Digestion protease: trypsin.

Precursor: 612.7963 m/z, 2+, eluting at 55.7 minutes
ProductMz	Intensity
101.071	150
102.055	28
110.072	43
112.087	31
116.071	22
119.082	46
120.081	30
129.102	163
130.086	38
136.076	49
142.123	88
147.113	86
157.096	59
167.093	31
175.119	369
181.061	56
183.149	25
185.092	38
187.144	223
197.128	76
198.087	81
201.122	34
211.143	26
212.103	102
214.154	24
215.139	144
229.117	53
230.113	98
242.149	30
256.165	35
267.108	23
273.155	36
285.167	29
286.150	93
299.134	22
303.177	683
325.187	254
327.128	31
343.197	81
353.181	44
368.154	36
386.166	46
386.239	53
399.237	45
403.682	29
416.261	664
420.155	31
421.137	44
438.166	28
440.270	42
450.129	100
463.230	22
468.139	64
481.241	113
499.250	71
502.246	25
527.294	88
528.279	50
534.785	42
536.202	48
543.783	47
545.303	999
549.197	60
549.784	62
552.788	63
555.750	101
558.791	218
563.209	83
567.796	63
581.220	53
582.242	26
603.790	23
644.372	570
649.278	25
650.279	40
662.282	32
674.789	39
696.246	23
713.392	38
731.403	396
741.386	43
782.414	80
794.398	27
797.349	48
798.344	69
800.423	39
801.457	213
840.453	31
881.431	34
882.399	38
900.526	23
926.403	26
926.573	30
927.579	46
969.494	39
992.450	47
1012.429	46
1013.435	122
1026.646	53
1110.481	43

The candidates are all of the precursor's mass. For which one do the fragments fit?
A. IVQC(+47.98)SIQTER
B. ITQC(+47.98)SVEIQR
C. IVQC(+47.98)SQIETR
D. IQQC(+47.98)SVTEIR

B fits best. Counting the matched b and y ions gives 2 for A, 10 for B, 2 for C and 2 for D.

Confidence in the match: 90%
Ions assigned:
y1 175.12
y2 303.18
y3 416.26
y4 545.30
y5 644.37
y6 731.40
y7 882.40
b2 215.14
b3 343.20
b5 581.22
y2-H2O 285.17
y2-NH3 286.15
y3-NH3 399.24
y4-H2O 527.29
y4-NH3 528.28
y6-H2O 713.39
y8-H2O 992.45
b2-H2O 197.13
b3-H2O 325.19
b5-H2O 563.21
b6-H2O 662.28
a2 187.14
prec-H2O++ 603.79
int. VE-CO 201.12
int. TQ-H2O 212.10
int. IQ-CO 214.15
int. VE 229.12
int. TQ 230.11
int. IQ 242.15
int. TQC(+47.98)S 468.14
imm. Q 101.07
imm. E 102.06
imm. R-NH3 112.09